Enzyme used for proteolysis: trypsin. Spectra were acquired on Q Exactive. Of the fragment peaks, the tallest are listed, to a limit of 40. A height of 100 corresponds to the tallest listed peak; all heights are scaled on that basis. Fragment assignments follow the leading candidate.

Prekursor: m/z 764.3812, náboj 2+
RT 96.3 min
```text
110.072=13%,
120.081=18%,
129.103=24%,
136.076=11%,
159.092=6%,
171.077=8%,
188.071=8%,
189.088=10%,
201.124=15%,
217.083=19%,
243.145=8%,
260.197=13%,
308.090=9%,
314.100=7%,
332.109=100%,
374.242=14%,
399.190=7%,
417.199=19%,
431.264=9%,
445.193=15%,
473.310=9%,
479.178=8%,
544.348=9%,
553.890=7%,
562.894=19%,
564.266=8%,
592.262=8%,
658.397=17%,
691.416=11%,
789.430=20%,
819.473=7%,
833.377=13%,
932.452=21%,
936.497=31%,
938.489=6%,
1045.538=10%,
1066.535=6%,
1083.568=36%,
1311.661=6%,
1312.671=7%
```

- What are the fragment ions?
  260.197 is y2 +KL | 374.242 is y3 +N | 473.310 is y4 +V | 789.430 is y7 +MGQ | 936.497 is y8 +F | 1083.568 is y9 +F | 217.083 is b2 +TD | 332.109 is b3 +D | 445.193 is b4 +I | 592.262 is b5 +F | 1066.535 is y9-NH3 | 314.100 is b3-H2O | 189.088 is a2 | 417.199 is a4 | 564.266 is a5 | 243.145 is internal-NK | 120.081 is imm. F

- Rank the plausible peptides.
  TDDIFFMGQVNKL - 99%

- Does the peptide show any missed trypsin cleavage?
  Yes; the enzyme missed 1, after K12.